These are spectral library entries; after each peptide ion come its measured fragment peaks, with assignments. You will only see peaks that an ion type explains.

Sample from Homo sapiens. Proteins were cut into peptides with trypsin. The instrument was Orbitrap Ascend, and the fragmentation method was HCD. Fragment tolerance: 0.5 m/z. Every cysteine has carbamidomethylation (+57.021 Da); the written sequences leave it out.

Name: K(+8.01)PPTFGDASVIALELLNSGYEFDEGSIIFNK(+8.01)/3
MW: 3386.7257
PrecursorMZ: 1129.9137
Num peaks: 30
155.12 22 y1
269.08 60 y2
416.24 83 y3
529.29 100 y4
561.40 36 b11 2+ or b5-H2O
642.37 23 y5
729.54 27 y6
774.32 25 b15 2+
786.43 48 y7
888.12 23 b17 2+
909.47 28 b9
915.55 72 y8
1008.53 59 b10
1009.69 25 b10 isotope
1030.61 57 y9
1032.66 29 b20-H2O 2+
1121.53 76 b11
1122.41 25 b11 isotope
1177.60 37 y10
1192.62 73 b12
1193.45 33 b12 isotope
1305.77 40 b13
1306.62 63 y11
1373.72 26 b26 2+
1434.78 42 b14
1526.68 71 y13
1547.74 47 b15
1613.64 43 y14
1661.07 33 b16
1727.85 27 y15
Estimated confidence: secure